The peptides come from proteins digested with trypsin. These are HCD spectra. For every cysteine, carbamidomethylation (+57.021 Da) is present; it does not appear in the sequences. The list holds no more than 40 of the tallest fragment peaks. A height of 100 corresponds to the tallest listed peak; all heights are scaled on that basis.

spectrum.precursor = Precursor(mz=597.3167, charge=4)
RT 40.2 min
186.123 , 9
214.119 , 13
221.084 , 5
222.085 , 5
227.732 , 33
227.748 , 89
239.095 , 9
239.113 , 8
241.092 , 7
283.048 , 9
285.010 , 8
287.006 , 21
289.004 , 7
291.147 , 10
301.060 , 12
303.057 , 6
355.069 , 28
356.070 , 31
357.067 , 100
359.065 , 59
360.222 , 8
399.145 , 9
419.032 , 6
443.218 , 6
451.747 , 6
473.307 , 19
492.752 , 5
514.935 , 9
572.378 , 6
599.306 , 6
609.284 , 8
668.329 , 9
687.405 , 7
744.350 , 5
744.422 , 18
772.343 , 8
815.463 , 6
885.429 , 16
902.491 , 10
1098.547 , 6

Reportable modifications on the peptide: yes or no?
No, nothing to report.

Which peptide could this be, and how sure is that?
1. THCPIYLVNVSSISAGDVIAAAK, probability 99%

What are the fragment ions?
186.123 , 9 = n/a
214.119 , 13 = internal-AAA
221.084 , 5 = n/a
222.085 , 5 = n/a
227.732 , 33 = n/a
227.748 , 89 = n/a
239.095 , 9 = n/a
239.113 , 8 = b2
241.092 , 7 = n/a
283.048 , 9 = n/a
285.010 , 8 = n/a
287.006 , 21 = n/a
289.004 , 7 = n/a
291.147 , 10 = n/a
301.060 , 12 = n/a
303.057 , 6 = n/a
355.069 , 28 = n/a
356.070 , 31 = n/a
357.067 , 100 = n/a
359.065 , 59 = n/a
360.222 , 8 = y4
399.145 , 9 = b3
419.032 , 6 = n/a
443.218 , 6 = b7++
451.747 , 6 = y10++
473.307 , 19 = y5
492.752 , 5 = b8++
514.935 , 9 = n/a
572.378 , 6 = y6
599.306 , 6 = b10++
609.284 , 8 = b5
668.329 , 9 = n/a
687.405 , 7 = y7
744.350 , 5 = a6
744.422 , 18 = y8
772.343 , 8 = b6
815.463 , 6 = y9
885.429 , 16 = b7
902.491 , 10 = y10
1098.547 , 6 = b9

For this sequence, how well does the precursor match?
Theory gives m/z 597.3163; the error is then +0.6 ppm.